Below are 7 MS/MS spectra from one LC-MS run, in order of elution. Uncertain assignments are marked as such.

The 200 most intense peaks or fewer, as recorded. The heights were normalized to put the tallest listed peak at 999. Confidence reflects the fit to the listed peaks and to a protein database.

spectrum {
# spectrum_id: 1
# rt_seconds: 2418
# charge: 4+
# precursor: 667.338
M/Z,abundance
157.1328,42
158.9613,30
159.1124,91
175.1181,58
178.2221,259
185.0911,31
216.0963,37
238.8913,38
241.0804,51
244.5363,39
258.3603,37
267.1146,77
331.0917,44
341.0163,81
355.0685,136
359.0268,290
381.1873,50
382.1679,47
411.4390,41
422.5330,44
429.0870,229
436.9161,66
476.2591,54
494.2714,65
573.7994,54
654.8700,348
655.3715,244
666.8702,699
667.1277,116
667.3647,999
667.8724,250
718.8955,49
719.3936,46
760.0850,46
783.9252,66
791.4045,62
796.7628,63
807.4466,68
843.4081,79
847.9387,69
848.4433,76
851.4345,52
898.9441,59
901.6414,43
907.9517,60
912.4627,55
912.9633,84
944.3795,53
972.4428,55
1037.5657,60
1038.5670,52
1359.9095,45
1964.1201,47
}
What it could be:
* DRGWAASVEEEQPGVASIAAPVRDR [0.60]
Fragment annotation:
  175.12 y(1)
  436.92 y(13)^3+
  654.87 y(13)^2+
  655.37 y(13)^2+ iso1
  718.90 y(14)^2+
  719.39 y(14)^2+ iso1
  843.41 b(8)
  847.94 y(16)^2+
  848.44 y(16)^2+ iso1
  912.46 y(17)^2+
  912.96 y(17)^2+ iso1
  972.44 b(9)

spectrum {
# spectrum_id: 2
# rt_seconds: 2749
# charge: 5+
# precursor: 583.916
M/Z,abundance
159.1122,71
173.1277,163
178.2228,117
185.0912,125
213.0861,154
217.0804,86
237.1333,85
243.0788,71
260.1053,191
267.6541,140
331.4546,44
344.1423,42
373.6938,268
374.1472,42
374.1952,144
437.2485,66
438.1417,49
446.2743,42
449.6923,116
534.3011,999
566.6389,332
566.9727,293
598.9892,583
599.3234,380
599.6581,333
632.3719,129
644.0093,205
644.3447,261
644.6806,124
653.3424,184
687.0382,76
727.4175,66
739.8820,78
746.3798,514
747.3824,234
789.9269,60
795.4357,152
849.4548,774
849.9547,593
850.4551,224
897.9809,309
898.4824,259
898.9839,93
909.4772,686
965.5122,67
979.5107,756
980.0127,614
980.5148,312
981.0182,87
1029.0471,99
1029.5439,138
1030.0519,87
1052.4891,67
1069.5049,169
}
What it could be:
* RPVNVPVLHLRGDEDPYVLPDPVYR [0.90]
Fragment annotation:
  185.09 internal DP-28
  213.09 internal DP
  237.13 b(2)-17
  267.65 y(4)^2+
  373.69 y(6)^2+
  374.20 y(6)^2+ iso1
  437.25 y(3)
  534.30 y(4)
  566.64 b(15)^3+
  566.97 b(15)^3+ iso1
  598.99 b(16)^3+
  599.32 b(16)^3+ iso1
  599.66 b(16)^3+ iso2
  653.34 b(17)^3+
  727.42 b(13)^2+
  746.38 y(6)
  747.38 y(6) iso1
  849.45 b(15)^2+
  849.95 b(15)^2+ iso1
  850.46 b(15)^2+ iso2
  897.98 b(16)^2+
  898.48 b(16)^2+ iso1
  898.98 b(16)^2+ iso2
  979.51 b(17)^2+
  980.01 b(17)^2+ iso1
  980.51 b(17)^2+ iso2
  981.02 b(17)^2+ iso3
  1029.05 b(18)^2+
  1029.54 b(18)^2+ iso1
  1030.05 b(18)^2+ iso2
Further peaks fit a co-eluting peptide: VC[+57.0215]NYVSWIK, charge 2, m/z 584.79; its peaks: b(2) 260.11, b(3) 374.15, y(3) 446.27, y(5) 632.37, y(6) 795.44, y(7) 909.48, y(8) 1069.50

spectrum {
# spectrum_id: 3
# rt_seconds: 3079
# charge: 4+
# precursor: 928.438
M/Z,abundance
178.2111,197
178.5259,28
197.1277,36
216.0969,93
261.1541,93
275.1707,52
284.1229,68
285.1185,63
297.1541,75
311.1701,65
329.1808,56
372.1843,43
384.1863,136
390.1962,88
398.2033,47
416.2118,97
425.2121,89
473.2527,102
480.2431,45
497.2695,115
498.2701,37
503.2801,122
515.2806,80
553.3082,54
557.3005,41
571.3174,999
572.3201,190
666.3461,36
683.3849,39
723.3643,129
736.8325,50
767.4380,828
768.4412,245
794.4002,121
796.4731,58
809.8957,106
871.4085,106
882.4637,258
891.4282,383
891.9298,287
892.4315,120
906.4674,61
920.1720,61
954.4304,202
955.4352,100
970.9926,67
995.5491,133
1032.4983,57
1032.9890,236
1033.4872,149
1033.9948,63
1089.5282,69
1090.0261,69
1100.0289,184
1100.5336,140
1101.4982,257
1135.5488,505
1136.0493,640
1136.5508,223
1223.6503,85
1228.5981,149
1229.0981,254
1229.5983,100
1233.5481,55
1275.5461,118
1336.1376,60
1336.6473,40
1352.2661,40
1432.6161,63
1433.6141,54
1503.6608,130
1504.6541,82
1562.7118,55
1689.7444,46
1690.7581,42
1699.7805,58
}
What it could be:
* C[+57.0215]LKAPILSDSSC[+57.0215]KSAYPGQITSNMFC[+57.0215]AGYLEGGK [0.90]
Fragment annotation:
  261.15 y(3)
  372.18 y(4)-18
  390.20 y(4)
  473.25 b(4)
  497.27 internal PGQIT
  498.27 internal PGQIT iso1
  503.28 y(5)
  666.35 y(6)
  683.38 b(6)
  723.36 y(7)
  794.40 y(8)
  796.47 b(7)
  809.90 b(15)^2+
  891.43 b(16)^2+
  891.93 b(16)^2+ iso1
  892.43 b(16)^2+ iso2
  954.43 y(9)
  955.44 y(9) iso1
  1032.50 b(19)^2+
  1101.50 y(10)
  1562.71 y(29)-17^2+
Further peaks fit a co-eluting peptide: ISQSVAEEEMERTALDIDPVPGAAQK, charge 3, m/z 928.80; its peaks: y(2) 275.17, b(3) 329.18, b(4) 416.21, b(5) 515.28, y(6) 571.32, y(8) 767.44, y(9) 882.46, y(10) 995.55, y(12) 1223.65

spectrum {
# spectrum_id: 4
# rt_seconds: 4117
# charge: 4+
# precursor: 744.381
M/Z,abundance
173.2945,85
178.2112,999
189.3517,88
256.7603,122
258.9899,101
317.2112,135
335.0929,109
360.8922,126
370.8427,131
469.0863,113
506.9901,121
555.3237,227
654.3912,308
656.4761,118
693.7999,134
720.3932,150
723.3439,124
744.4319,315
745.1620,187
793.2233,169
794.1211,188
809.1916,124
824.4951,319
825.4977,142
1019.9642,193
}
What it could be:
* RSTPLVLGIGDGEMFVGSDVAAFIEHTR [0.60]
Fragment annotation:
  555.32 b(5)
  654.39 b(6)
  824.50 b(8)
  825.50 b(8) iso1

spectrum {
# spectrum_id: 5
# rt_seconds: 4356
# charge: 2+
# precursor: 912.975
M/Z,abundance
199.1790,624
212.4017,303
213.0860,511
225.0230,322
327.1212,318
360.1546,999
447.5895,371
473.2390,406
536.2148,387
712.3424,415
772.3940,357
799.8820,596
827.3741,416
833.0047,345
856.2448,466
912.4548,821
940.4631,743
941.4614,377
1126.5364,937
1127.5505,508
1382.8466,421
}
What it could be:
* LIPDFLWIDTEYTAK [0.90]
Fragment annotation:
  199.18 a(2)
  213.09 internal PD
  360.15 internal PDF
  473.24 internal IPDF
  712.34 y(6)
  772.39 internal PDFLWI
  799.88 y(13)^2+
  827.37 y(7)
  940.46 y(8)
  941.46 y(8) iso1
  1126.54 y(9)

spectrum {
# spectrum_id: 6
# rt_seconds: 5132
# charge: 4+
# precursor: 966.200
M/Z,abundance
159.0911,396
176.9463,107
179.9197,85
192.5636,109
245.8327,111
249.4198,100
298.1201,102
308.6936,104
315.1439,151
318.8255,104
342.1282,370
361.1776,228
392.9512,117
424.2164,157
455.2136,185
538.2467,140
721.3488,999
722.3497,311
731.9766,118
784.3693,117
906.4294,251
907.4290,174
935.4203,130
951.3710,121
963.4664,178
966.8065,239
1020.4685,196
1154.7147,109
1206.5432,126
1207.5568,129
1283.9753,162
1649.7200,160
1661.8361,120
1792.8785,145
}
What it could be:
* DKVSLTC[+57.0215]MITDFFPEDITVEWQWNGQPAENYK [0.60]
Fragment annotation:
  159.09 immonium W
  315.14 internal WQ
  342.13 internal PED
  361.18 y(6)^2+
  424.22 y(3)
  455.21 internal PEDI
  721.35 y(6)
  722.35 y(6) iso1
  906.43 y(8)
  907.43 a(8)
  935.42 b(8)
  1020.47 y(9)
  1206.54 y(10)
  1207.56 y(10) iso1
  1649.72 y(13)

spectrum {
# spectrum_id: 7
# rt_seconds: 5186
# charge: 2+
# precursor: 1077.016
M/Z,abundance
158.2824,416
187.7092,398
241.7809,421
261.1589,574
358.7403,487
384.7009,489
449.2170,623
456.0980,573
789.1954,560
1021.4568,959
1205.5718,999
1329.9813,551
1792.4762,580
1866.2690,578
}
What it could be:
* WDSLGEFLALGASLEDMGNK [0.60]
Fragment annotation:
  261.16 y(2)
  449.22 y(4)
  1021.46 y(10)
  1205.57 y(12)

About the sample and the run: Source organism: Mycolicibacterium smegmatis. FLAG pull-downs were used to find interaction partners of the essential transcription factor CarD and of ApeB in Mycobacterium smegmatis. Eluates from CarD-FLAG, ApeB-FLAG and untagged wild-type strains were analysed at exponential and stationary growth phase, one run each. Experimental condition: material: cells; genotype: ApeB-FLAG; treatment: anhydrotetracycline induction; dose: 10 ng/mL anhydrotetracycline; time: stationary phase (24 h); medium: Middlebrook 7H9 with 0.2% glycerol and 0.05% Tween 80; extract: anti-FLAG immunoprecipitation eluate. Peptides were produced with trypsin as the protease. The spectra come from Orbitrap Fusion Lumos, and fragmentation was by HCD.